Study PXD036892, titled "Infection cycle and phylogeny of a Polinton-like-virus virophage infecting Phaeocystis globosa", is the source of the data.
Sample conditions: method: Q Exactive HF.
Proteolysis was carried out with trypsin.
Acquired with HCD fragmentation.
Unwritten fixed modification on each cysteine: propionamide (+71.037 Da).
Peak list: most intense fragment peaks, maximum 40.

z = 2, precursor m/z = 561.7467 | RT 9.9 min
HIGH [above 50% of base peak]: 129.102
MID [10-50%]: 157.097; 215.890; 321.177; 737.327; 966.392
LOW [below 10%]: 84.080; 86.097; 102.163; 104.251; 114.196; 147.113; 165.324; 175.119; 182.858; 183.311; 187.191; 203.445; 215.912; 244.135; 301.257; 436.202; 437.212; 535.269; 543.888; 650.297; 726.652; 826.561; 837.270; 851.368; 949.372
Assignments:
- 147.113: y1+ +K
- 321.177: y3+ +SS
- 436.202: y4+ +D
- 535.269: y5+ +V
- 650.297: y6+ +D
- 737.327: y7+ +S
- 851.368: y8+ +N
- 966.392: y9+ +D
- 157.097: b2+ +GV
- 949.372: y9-NH3+
- 129.102: a2+
- 84.080: Imm-K-NH3
Top candidate: GVDNSDVDSSK
Assignment confidence: 0.99
Modified residues: none
Elemental formula: C43H71N13O22
Calculated monoisotopic mass: 1121.4837 Da
Error: -4.3 ppm
Matched intensity: 72%
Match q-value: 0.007
Order not fixed by the main ion series: G1-V2